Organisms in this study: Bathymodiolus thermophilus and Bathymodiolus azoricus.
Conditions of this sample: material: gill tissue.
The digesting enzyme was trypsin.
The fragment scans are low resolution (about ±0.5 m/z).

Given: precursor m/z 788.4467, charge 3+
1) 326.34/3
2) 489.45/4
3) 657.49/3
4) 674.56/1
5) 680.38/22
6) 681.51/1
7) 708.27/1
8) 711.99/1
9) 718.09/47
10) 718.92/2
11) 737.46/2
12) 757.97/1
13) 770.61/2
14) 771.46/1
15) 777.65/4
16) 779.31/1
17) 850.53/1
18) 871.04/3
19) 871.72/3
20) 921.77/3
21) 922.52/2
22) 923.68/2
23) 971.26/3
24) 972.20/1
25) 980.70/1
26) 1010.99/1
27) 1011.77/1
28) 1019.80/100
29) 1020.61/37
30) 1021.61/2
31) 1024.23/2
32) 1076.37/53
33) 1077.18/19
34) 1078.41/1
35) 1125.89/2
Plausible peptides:
- IVLPVTGLIELHDILSNIM(+15.99)EK (confidence 0.99)
Modified residues: oxidation on M19 | Theoretical neutral mass: 2362.3182 Da | Precursor mass error: +0.0 ppm | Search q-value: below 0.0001 | Neutral mass: 2362.318 Da | Residues the ladder does not order: I1-V2, P4-V5, G7-K21
Identified fragments: y(15)++ at 871.04 | y(16)++ +T at 921.77 | y(18)++ +PV at 1019.80 | y(19)++ +L at 1076.37 | y(19)+++ at 718.09 | b(3) +IVL at 326.34 | b(7) or y(18)+++ at 680.38